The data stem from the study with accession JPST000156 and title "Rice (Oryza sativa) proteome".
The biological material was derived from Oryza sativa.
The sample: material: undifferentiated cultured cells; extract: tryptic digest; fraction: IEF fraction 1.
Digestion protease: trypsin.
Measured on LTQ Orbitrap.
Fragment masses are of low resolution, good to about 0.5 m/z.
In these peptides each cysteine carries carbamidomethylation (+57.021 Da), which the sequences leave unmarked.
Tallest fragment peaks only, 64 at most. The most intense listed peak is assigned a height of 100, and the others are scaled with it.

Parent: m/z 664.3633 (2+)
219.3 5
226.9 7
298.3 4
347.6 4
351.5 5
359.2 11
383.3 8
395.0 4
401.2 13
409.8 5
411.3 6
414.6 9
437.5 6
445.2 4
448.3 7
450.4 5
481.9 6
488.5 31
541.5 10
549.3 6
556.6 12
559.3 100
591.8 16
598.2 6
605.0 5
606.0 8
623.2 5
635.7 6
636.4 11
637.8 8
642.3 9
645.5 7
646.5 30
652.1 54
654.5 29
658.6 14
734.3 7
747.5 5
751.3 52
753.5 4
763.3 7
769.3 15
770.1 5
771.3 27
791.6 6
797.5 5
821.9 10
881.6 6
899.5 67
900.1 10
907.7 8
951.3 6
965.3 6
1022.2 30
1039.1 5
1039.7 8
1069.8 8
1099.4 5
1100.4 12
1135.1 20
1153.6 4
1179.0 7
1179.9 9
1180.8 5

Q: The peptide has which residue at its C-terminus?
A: Arginine, R.

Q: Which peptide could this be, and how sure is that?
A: EEGIQLVAEAIR (99%)

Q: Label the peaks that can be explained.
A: 359.2 y3, 401.2 a4, 450.4 y8++, 559.3 y5, 642.3 a6, 753.5 y7-H2O, 769.3 b7, 770.1 b7 isotope, 771.3 y7, 881.6 y8-H2O, 899.5 y8, 1069.8 y10, 1153.6 b11

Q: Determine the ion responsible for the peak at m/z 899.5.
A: Identity of m/z 899.5: y8 - the last 8 residues (QLVAEAIR), charge 1+.